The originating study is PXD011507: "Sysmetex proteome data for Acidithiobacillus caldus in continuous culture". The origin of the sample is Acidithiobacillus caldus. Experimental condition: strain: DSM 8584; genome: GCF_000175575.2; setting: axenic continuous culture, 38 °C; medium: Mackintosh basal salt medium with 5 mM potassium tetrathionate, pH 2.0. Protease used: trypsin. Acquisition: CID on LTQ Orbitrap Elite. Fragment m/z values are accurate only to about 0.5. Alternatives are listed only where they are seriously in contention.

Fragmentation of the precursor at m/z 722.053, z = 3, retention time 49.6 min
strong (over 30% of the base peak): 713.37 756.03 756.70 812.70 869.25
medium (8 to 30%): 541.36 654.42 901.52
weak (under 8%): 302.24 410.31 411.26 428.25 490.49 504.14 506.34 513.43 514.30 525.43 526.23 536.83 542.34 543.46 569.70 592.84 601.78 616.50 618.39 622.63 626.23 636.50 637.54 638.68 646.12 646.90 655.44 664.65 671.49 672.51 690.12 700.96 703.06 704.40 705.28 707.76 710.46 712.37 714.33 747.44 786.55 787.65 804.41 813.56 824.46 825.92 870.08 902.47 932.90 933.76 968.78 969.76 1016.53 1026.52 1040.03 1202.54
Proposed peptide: IDAQLLPNGAVREDASPELR
Assignment confidence: secure, 99%
Alternatives: none
Mods: none; Formula: C92H154N28O32; Calculated monoisotopic mass: 2163.1284 Da; Share of listed intensity explained: 49%; Backbone bonds with an ion: 5 of 19; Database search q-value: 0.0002; Precursor neutral mass: 2163.137 Da; Order taken from the database: I1-D2, A3-Q4, P7-S16, P17-R20
Peak labels: 756.03 -> y14^2+ | 812.70 -> y15^2+ | 869.25 -> y16^2+ | 968.78 -> y18^2+ | 428.25 -> b4 | 541.36 -> b5 | 654.42 -> b6 | 825.92 -> b16^2+ | 636.50 -> b6-H2O | 542.34 -> b5 13C